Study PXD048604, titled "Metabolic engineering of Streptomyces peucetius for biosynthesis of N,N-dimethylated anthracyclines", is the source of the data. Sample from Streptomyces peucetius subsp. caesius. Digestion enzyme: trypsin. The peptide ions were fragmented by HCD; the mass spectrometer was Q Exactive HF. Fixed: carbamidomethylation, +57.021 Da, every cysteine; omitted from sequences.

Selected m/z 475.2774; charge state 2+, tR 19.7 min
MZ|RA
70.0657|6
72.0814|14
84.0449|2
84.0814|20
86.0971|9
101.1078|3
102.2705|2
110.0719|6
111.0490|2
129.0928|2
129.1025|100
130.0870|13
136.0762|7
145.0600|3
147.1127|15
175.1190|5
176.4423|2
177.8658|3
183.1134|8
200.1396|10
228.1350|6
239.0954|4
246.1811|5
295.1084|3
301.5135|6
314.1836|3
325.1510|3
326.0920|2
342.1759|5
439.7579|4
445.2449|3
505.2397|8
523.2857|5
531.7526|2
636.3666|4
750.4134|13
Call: AKNLNYVK 99%
Modifications: none | Monoisotopic mass: 948.5393 Da | Precursor mass error: +1.0 ppm | Matched intensity: 80% | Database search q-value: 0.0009 | Protein match: Succinate--CoA ligase [ADP-forming] subunit beta (sucC, A0ABY6IA98) | Position in protein: 240-247 | Organism: Streptomyces peucetius | Observed mass: 948.540 Da
Ion assignments:
129.1025	y1-H2O
84.0814	immonium K-NH3
147.1127	y1
72.0814	immonium V
750.4134	y6
130.0870	y1-NH3
200.1396	b2
86.0971	immonium L/I
183.1134	b2-NH3
505.2397	int(NLNY)
136.0762	immonium Y
246.1811	y2
523.2857	y4
342.1759	int(NLN)
439.7579	y7++
636.3666	y5
314.1836	b3
101.1078	immonium K